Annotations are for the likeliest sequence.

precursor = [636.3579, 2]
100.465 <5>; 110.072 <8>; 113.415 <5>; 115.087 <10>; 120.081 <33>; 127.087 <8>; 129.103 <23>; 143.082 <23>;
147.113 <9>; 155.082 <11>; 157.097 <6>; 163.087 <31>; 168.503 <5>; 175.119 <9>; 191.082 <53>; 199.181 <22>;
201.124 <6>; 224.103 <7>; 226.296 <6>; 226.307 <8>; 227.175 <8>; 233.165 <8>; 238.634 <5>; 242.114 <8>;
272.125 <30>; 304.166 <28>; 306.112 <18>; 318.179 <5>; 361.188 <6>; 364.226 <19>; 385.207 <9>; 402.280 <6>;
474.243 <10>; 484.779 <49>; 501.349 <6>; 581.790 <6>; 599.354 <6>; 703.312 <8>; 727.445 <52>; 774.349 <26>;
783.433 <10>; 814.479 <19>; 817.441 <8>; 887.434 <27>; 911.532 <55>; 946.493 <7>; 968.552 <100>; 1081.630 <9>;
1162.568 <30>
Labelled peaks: y9 = 968.552; y8 = 911.532; b1 = 191.082; y6 = 727.445; y9++ = 484.779; immonium F = 120.081; a1 = 163.087; b2 = 304.166; y1-H2O = 129.103; y7 = 814.479; y6++ = 364.226; int GP = 155.082; y1 = 147.113; y10 = 1081.630; int GP-CO = 127.087; int GPS = 242.114; int GPS-H2O = 224.103; y3 = 402.280; b3 = 361.188; y4 = 501.349
Possible sequences:
1) (carb)-FIGPSPEVVRK (fairly confident)
Chemical formula: C58H94N16O16; Intensity explained: 61%; Bond coverage: 8 of 10; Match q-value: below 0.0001; Order not shown by the fragments: P6-E7, V9-R10

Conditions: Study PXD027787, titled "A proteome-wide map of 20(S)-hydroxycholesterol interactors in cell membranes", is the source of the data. The sample analysed here came from Mus musculus. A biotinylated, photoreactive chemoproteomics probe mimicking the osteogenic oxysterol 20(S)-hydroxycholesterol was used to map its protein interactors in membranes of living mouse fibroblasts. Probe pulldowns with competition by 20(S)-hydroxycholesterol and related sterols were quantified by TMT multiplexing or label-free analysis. Biotinylated probe pulldowns from NIH3T3 cell lysates; on-bead reduction, alkylation and trypsin digestion; C18 stage-tip desalting; TMT6/TMT10 labelling or label-free; Orbitrap Eclipse with real-time search and Q Exactive HF. The sample: strain: NIH3T3; material: cell lysate; extract: biotinylated 20(S)-hydroxycholesterol probe pulldown. The digesting enzyme was trypsin. Method used for fragmentation: HCD.